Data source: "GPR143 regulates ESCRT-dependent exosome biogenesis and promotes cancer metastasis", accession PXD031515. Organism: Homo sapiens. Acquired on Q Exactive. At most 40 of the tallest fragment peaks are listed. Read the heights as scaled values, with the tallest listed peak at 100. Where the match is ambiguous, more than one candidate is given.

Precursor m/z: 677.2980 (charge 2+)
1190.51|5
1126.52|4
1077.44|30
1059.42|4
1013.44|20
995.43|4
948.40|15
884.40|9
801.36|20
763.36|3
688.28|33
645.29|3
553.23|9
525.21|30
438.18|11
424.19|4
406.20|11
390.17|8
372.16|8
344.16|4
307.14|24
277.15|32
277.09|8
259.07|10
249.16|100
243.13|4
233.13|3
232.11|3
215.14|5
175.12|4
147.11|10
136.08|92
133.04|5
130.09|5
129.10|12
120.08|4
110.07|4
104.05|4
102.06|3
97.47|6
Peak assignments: 102.06 (imm. E), 104.05 (imm. M), 129.10 (y1-H2O), 130.09 (y1-NH3), 133.04 (imm. C(cam)), 136.08 (imm. Y), 147.11 (y1), 215.14 (int. LE-CO), 243.13 (int. LE), 249.16 (a2), 259.07 (int. EM(ox)-H2O), 277.09 (int. EM(ox)), 277.15 (b2), 307.14 (y2), 372.16 (int. LEM(ox)-H2O), 390.17 (int. LEM(ox)), 406.20 (b3), 424.19 (int. M(ox)IY), 438.18 (y3), 525.21 (y4), 553.23 (b4), 645.29 (precursor-CH4SO 2+), 688.28 (y5), 801.36 (y6), 884.40 (y7-CH4SO), 948.40 (y7), 1013.44 (y8-CH4SO), 1077.44 (y8), 1126.52 (y9-CH4SO), 1190.51 (y9)
Top candidate: YLEM(ox)IYSMC(cam)K
Probability: 0.99
Mods: oxidation on M4 and carbamidomethylation on C9; Molecular formula: C59H92N12O18S3; Precursor mass error: -0.0 ppm; Backbone bonds with an ion: 9 of 9; Source protein: Importin-7 (IPO7, O95373); Protein positions: 714-723; Species: Homo sapiens; Stretches of unproven order: none